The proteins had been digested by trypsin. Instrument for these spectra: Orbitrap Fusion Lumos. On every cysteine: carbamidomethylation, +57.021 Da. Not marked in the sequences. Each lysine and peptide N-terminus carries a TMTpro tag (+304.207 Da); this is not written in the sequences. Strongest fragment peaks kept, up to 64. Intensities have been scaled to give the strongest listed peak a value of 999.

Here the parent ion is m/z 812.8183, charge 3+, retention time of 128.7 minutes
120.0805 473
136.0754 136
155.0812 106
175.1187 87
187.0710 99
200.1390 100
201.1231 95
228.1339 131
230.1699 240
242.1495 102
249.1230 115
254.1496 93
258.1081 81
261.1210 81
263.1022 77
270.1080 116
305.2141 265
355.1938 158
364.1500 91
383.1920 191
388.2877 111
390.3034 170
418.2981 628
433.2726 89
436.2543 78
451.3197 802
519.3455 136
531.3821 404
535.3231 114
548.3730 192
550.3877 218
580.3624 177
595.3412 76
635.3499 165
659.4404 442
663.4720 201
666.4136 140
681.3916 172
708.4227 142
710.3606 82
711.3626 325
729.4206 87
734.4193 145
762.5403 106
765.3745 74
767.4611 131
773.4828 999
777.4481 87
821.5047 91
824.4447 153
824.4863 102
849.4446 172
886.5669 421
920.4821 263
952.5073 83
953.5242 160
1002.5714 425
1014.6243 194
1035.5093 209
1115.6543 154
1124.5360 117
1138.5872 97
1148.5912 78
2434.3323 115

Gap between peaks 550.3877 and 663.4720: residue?
The two peaks differ by 113.0843; this matches leucine or isoleucine (L/I), residue mass 113.0841.

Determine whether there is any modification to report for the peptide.
Yes, it is modified: deamidation on N7.

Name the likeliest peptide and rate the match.
GCIVDAN(deam)LSVLNLVIVK (very strong, 99%)

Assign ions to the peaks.
451.3197 is y1; 550.3877 is y2; 663.4720 is y3; 762.5403 is y4; 635.3499 is b3; 734.4193 is b4; 849.4446 is b5; 920.4821 is b6; 1035.5093 is b7; 1148.5912 is b8; 305.2141 is intact tag

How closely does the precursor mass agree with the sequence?
Calculated m/z: 812.8179; error: +0.5 ppm.